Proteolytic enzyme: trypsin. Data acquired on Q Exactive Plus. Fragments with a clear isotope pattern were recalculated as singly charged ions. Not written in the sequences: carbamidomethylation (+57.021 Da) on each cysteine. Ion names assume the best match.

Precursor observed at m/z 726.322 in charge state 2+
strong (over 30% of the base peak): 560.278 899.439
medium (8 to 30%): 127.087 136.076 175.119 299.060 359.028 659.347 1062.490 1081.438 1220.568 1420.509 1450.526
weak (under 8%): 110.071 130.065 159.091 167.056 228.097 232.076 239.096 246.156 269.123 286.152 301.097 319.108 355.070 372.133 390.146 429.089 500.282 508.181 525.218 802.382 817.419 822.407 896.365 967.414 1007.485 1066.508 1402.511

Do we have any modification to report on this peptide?
No reportable modification.

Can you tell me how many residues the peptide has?
A total of 13 residues.

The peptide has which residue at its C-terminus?
The residue is arginine (R).

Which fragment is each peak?
899.439 [y8]; 136.076 [imm(Y)]; 1062.490 [y9]; 1220.568 [y11]; 175.119 [y1]; 372.133 [b4-H2O]; 301.097 [b3-H2O]; 319.108 [b3]; 232.076 [b2]; 802.382 [y7]; 390.146 [b4]; 500.282 [y4]

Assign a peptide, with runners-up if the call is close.
ACSAYPACAPEVR (0.99)